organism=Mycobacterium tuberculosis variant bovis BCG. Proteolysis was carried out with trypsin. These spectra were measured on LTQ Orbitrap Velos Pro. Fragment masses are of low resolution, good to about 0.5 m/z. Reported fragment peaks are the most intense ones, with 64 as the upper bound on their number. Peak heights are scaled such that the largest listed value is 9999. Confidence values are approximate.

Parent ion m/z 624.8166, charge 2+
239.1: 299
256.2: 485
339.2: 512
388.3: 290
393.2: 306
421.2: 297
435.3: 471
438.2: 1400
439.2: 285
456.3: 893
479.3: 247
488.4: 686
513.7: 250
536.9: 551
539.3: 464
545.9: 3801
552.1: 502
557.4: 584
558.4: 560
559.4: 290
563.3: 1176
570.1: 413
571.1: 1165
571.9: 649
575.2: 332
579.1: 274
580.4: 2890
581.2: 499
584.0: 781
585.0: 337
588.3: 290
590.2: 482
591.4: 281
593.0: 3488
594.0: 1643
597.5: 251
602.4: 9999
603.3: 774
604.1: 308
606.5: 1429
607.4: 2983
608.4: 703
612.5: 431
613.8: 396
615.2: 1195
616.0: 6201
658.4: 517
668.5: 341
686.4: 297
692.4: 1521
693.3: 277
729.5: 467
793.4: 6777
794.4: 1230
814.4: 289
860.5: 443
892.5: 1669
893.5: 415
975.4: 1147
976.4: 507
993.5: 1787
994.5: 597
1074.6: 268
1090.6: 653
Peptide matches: {"[Carbamidomethyl]-TPTVTEQM[Oxidation]LR": 0.80, "something else": 0.20}
Neutral mass: 1247.619 Da
Annotation:
- 256.2: b(2)
- 339.2: b(3)-H2O
- 435.3: y(3)
- 438.2: b(4)-H2O
- 456.3: b(4)
- 539.3: b(5)-H2O
- 545.9: y(9)++
- 557.4: b(5)
- 563.3: y(4)
- 616.0: precursor-H2O++
- 686.4: b(6)
- 692.4: y(5)
- 693.3: y(5) iso1
- 793.4: y(6)
- 794.4: y(6) iso1
- 814.4: b(7)
- 892.5: y(7)
- 893.5: y(7) iso1
- 975.4: y(8)-H2O
- 993.5: y(8)
- 994.5: y(8) iso1
- 1074.6: b(9)
- 1090.6: y(9)